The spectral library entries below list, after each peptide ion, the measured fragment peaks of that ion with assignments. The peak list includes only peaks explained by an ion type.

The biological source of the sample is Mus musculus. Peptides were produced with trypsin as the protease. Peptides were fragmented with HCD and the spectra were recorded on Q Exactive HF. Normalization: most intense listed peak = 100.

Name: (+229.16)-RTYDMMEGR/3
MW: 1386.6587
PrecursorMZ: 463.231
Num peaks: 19
136.076 67 immonium Y
158.092 48 y1-NH3
175.119 44 y1
215.114 23 y2-NH3
230.171 100 intact tag
232.141 72 y2
235.093 10 internal MM-CO
263.088 5 internal MM
361.183 24 y3
383.208 36 b4++
448.728 5 b5++
470.293 30 b2-NH3
492.223 24 y4
623.263 25 y5
633.357 4 b3-NH3
738.290 10 y6
748.383 37 b4-NH3
765.410 16 b4
1002.400 9 y8
Confidence: probable

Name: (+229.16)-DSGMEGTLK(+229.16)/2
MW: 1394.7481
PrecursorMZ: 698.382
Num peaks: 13
230.170 100 intact tag
345.197 16 b1
376.275 28 y1
432.230 3 b2
489.251 4 b3
489.362 6 y2
592.297 4 a4
620.292 7 b4
647.428 4 y4
806.356 5 b6
879.410 3 a7
907.402 13 b7
1020.484 4 b8
Confidence: confident